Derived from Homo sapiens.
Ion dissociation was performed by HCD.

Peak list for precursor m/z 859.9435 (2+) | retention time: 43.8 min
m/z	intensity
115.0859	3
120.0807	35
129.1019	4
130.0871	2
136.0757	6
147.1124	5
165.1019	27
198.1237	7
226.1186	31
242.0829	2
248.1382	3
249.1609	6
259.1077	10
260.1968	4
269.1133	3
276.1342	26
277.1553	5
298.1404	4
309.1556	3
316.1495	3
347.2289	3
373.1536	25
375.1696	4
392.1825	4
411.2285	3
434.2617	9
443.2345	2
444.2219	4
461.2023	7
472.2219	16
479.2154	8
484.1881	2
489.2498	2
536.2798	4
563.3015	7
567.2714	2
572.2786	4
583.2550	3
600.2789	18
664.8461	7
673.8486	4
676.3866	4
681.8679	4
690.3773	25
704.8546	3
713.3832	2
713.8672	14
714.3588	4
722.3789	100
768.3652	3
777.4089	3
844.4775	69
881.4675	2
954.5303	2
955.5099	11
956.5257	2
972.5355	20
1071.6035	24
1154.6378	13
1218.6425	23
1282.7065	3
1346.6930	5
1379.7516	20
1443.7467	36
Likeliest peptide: FQPQM(ox)VQPALESSLK
How sure: firm, 99%
Mods: oxidation on M5
Elemental formula: C76H123N19O24S
Bonds covered: 12 of 14
Protein match: Aldo-keto reductase family 1 member C4 (AKR1C4, P17516)
Protein positions: 90-104
Species: Homo sapiens
Measured neutral mass: 1717.872 Da
Residues the ladder does not order: F1-Q2, P8-A9
Peak identities: y_1 at 147.1124, y_2 at 260.1968, y_3 at 347.2289, y_4 at 434.2617, y_5 at 563.3015, y_6 at 676.3866, y_8 at 844.4775, y_9 at 972.5355, y_10 at 1071.6035, y_11 at 1218.6425, y_12 at 1346.6930, y_12^2 at 673.8486, y_13 at 1443.7467, y_13^2 at 722.3789, b_2 at 276.1342, y_1-18 at 129.1019, y_1-17 at 130.0871, y_9-18 at 954.5303, y_9-17 at 955.5099, y_11-64 at 1154.6378, y_12-64 at 1282.7065, y_12-18^2 at 664.8461, y_13-64 at 1379.7516, y_13-64^2 at 690.3773, y_13-17^2 at 713.8672, y_14-18^2 at 777.4089, b_2-17 at 259.1077, a_2 at 248.1382, internal QP-28 at 198.1237, internal QP at 226.1186, internal PQM(ox) at 373.1536, internal QM(ox)V at 375.1696, internal PQM(ox)V at 472.2219, internal PQM(ox)VQ at 600.2789, imm F at 120.0807